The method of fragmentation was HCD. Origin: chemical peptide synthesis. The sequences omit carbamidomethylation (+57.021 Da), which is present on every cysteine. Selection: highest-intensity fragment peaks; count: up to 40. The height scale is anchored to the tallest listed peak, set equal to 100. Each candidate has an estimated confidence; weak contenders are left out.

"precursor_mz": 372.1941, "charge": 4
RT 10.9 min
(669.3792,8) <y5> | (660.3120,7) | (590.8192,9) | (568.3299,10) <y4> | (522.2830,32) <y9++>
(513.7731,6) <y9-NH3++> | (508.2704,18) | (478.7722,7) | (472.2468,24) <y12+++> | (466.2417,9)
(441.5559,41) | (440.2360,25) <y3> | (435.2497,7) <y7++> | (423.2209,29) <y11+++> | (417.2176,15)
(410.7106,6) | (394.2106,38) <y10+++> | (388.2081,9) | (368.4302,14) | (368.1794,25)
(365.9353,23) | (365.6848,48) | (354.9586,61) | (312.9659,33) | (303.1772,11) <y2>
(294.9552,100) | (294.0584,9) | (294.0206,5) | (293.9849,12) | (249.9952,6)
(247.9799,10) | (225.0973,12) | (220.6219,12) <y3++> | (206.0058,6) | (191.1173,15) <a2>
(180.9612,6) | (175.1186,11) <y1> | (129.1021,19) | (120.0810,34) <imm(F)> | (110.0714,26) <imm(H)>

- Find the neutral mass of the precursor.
  Take the m/z, subtract 1.00728, multiply what remains by 4, and you get 1484.747 Da.

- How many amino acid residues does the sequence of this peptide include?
  Its length is 13 residues.

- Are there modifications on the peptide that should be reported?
  No, none to report.

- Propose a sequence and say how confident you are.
  AFSHSSSLTKHQR
Reliability: 0.99
Other contenders: none in contention